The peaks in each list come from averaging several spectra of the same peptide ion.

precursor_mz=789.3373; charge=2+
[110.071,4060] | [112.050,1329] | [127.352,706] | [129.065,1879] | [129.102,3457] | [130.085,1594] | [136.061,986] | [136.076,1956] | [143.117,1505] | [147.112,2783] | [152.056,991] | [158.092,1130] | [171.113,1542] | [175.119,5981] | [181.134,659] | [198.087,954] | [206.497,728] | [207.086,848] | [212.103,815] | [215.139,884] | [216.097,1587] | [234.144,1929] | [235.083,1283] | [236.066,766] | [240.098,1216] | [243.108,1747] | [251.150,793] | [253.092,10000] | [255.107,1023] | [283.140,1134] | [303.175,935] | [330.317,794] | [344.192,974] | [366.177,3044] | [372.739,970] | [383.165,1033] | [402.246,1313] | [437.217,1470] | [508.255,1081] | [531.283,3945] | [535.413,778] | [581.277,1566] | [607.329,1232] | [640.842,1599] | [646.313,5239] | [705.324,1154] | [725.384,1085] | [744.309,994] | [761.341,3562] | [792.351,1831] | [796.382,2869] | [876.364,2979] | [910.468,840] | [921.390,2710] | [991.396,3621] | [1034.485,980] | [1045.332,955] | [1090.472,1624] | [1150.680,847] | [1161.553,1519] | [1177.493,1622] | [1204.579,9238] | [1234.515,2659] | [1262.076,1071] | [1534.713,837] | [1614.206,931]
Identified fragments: y1 175.12, y2 303.18, y3 402.25, y4 531.28, y5 646.31, y6 761.34, y7 876.36, y8 991.40, y9 1090.47, y10 1177.49, y11 1234.52, b2 129.07, b3 243.11, y1-NH3 158.09, y6-NH3 744.31, b5-H2O 383.17
Best match: AGNTGSVDDN(+0.98)DEVQR
Conf.: 99%
Runners-up: -
Molecular formula: C60H96N20O30
Theoretical neutral mass: 1576.6601 Da
Bonds covered: 13 of 14
Order taken from the database: A1-G2

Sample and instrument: Taxon: Escherichia coli. MS/MS fragmentation: HCD.